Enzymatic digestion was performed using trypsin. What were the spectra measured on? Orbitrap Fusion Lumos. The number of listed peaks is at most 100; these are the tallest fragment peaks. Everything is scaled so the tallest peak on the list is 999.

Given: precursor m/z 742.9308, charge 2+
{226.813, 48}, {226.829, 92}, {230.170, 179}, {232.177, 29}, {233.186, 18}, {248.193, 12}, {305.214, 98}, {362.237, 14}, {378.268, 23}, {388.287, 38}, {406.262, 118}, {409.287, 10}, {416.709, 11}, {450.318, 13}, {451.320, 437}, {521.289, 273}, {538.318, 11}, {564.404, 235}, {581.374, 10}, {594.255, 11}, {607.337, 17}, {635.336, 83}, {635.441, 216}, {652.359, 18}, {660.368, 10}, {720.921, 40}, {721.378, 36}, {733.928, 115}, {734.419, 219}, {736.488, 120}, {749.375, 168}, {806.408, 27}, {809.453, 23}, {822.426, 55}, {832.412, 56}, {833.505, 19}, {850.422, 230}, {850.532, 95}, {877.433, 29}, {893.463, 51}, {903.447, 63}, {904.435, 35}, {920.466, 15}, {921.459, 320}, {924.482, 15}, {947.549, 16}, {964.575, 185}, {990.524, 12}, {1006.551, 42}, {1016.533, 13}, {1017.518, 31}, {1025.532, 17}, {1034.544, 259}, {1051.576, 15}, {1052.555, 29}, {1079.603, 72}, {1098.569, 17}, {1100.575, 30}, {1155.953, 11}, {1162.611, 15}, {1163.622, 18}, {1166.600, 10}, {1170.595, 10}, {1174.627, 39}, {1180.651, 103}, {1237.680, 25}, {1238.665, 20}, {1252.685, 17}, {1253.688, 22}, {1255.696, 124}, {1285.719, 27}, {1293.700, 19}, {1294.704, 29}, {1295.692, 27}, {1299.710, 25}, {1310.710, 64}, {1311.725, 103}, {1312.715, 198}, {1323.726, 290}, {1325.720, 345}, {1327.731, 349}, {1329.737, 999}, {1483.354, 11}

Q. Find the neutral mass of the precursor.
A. 1483.847 Da; that is (m/z − 1.00728) times 2.

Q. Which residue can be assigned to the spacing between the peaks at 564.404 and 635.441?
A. The spacing comes out at 71.037. That corresponds to alanine (A), residue mass 71.037.

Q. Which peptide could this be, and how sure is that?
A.
  [TMTpro]-TDNNTALK[TMTpro] - confident

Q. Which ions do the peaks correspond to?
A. 305.214 = intact tag, 378.268 = a1, 406.262 = b1, 451.320 = y1, 521.289 = b2, 564.404 = y2, 607.337 = a3, 635.336 = b3, 635.441 = y3, 721.378 = a4, 733.928 = precursor-H2O++, 734.419 = precursor-NH3++, 736.488 = y4, 749.375 = b4, 822.426 = a5, 832.412 = b5-H2O, 833.505 = y5-NH3, 850.422 = b5, 850.532 = y5, 893.463 = a6, 903.447 = b6-H2O, 904.435 = b6-NH3, 921.459 = b6, 947.549 = y6-NH3, 964.575 = y6, 1006.551 = a7, 1016.533 = b7-H2O, 1017.518 = b7-NH3, 1034.544 = b7, 1079.603 = y7